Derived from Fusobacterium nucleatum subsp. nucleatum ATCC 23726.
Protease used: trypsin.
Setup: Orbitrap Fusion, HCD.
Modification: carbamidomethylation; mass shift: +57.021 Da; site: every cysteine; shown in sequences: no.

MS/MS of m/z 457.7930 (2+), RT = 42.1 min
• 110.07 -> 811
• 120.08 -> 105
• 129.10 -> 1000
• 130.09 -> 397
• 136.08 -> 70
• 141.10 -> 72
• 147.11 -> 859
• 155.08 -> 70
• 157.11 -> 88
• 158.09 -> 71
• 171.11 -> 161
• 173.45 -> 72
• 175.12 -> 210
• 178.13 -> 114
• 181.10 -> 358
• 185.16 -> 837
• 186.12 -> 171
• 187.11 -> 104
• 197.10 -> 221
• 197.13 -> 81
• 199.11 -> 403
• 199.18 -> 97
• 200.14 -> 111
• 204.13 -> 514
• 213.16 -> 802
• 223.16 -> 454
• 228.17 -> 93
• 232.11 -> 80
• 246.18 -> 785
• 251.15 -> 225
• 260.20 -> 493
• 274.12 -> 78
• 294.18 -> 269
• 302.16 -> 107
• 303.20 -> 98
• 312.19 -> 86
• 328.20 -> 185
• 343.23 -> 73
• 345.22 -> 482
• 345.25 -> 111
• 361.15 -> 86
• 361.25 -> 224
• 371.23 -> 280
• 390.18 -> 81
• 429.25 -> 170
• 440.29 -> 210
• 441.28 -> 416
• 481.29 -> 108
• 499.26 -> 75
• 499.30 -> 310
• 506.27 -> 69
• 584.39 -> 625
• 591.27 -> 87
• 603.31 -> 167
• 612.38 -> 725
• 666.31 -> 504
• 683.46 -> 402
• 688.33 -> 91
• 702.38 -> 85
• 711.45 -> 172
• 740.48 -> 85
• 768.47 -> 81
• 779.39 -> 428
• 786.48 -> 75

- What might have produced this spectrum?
  GRVVSLVGK, 98%

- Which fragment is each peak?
  y1-H2O 129.10; y1-NH3 130.09; y1 147.11; y2-H2O 186.12; y2-NH3 187.11; b2-NH3 197.10; y2 204.13; y3 303.20; b5-H2O 481.29; b5 499.30; a6 584.39; b6 612.38; a7 683.46; b7 711.45; a8 740.48; b8 768.47

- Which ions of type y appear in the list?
  y1, y2 and y3.